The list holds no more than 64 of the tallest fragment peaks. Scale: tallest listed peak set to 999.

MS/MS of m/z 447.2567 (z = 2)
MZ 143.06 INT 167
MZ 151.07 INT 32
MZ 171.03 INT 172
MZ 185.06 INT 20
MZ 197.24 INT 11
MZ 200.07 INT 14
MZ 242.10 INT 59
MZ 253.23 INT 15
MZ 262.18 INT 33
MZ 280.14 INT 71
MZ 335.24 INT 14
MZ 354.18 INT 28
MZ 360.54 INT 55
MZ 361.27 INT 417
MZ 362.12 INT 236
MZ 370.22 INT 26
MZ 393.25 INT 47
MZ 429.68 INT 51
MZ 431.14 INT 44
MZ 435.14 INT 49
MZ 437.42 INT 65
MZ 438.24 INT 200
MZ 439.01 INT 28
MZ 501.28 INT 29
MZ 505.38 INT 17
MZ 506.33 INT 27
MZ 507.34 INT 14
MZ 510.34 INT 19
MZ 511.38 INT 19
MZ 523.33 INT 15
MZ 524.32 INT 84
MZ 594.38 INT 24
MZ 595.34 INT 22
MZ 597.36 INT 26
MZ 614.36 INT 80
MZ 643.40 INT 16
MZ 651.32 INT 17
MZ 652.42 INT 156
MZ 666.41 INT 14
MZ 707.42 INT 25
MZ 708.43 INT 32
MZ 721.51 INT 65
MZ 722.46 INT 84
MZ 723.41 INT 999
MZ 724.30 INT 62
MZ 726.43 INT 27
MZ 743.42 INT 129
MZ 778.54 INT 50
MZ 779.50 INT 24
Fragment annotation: 143.06 (a2), 151.07 (y1), 171.03 (b2), 242.10 (b3), 262.18 (y2-H2O), 280.14 (y2), 370.22 (b4), 393.25 (y3), 438.24 (p-H2O 2+), 501.28 (b5), 506.33 (y4-H2O), 524.32 (y4), 597.36 (b6-NH3), 614.36 (b6), 652.42 (y5), 723.41 (y6), 724.30 (y6 M+1), 726.43 (b7-NH3), 743.42 (b7)
Shortlist:
1. GIAQMLEK[Label:2H(4)] | 99%
Formula: C38H64[2H]4N10O12S
Calculated monoisotopic mass: 892.4990 Da
Precursor mass error: -0.2 ppm
Explained intensity: 62%
Cleavages seen: 6 of 7
Protein match: Casein kinase II subunit beta (CSNK2B, P67870)
Residues: 93-100
Organism: Homo sapiens

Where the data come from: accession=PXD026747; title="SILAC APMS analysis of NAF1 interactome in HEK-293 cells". Organism of origin: Homo sapiens. SILAC (light/medium/heavy) GFP-Trap IP, SDS-PAGE, ten gel slices, in-gel trypsin digestion, nanoLC on LTQ Orbitrap Elite, CID in ion trap. Recorded for this sample: strain: Flp-In T-REx 293; material: cells; time: 3 h induction. enzyme=trypsin. The data come from LTQ Orbitrap Elite. Fragment m/z values are accurate only to about 0.5.